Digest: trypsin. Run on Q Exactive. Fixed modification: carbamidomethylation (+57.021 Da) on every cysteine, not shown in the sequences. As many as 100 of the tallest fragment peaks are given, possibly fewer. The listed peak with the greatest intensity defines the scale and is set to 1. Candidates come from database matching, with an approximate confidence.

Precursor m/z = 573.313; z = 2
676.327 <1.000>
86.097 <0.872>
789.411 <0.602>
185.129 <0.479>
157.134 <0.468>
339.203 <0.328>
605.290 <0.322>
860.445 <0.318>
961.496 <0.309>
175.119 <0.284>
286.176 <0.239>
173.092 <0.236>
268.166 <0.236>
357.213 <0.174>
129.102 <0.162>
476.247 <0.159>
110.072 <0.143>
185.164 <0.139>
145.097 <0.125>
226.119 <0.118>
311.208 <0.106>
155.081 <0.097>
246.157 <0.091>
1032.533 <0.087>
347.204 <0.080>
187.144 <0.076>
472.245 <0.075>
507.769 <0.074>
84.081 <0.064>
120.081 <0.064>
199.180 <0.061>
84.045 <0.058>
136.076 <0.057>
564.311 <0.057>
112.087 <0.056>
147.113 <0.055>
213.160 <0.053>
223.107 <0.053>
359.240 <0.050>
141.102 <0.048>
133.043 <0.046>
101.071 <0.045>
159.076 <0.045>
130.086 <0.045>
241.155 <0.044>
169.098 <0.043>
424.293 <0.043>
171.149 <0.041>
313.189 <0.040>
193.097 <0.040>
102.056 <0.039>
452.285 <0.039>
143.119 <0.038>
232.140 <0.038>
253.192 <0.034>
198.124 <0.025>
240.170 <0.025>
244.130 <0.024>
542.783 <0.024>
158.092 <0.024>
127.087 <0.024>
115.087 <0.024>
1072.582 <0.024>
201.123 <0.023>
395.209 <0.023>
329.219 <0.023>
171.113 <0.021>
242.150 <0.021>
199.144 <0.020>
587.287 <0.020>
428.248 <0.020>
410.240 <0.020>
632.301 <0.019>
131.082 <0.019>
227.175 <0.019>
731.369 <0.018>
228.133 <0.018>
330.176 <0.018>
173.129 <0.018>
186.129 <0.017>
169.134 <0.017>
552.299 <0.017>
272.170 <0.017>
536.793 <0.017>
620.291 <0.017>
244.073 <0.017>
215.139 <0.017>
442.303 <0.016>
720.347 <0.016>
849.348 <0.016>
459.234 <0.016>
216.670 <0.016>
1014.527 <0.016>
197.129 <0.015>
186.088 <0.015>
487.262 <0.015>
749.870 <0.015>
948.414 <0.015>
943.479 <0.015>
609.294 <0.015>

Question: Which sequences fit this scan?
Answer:
#1 LATAIAEETAR (secure)

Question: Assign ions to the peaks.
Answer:
m/z 676.33: y6
m/z 86.10: immonium L/I
m/z 789.41: y7
m/z 185.13: b2
m/z 157.13: a2
m/z 339.20: b4-H2O
m/z 605.29: y5
m/z 860.45: y8
m/z 961.50: y9
m/z 175.12: y1
m/z 286.18: b3
m/z 173.09: AT internal
m/z 268.17: b3-H2O
m/z 357.21: b4
m/z 476.25: y4
m/z 145.10: AT-CO internal
m/z 226.12: ATA-H2O internal
m/z 155.08: AT-H2O internal
m/z 246.16: y2
m/z 1032.53: y10
m/z 347.20: y3
m/z 472.25: y9-H2O^2
m/z 507.77: y10-H2O^2
m/z 84.05: immonium E-H2O
m/z 564.31: p-H2O^2
m/z 112.09: immonium R-NH3
m/z 102.06: immonium E
m/z 452.29: b5-H2O
m/z 244.13: ATA internal
m/z 158.09: y1-NH3
m/z 395.21: y7^2
m/z 329.22: a4
m/z 330.18: y3-NH3
m/z 186.13: b2+i
m/z 1014.53: y10-H2O
m/z 943.48: y9-H2O

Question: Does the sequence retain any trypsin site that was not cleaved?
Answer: No, none.

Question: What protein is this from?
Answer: TetR-family transcriptional regulator (FRAAL3428, Q0RK86), residues 111 to 121.

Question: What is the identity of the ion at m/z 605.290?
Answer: m/z 605.290: y5, the last 5 residues (EETAR), charge 1+.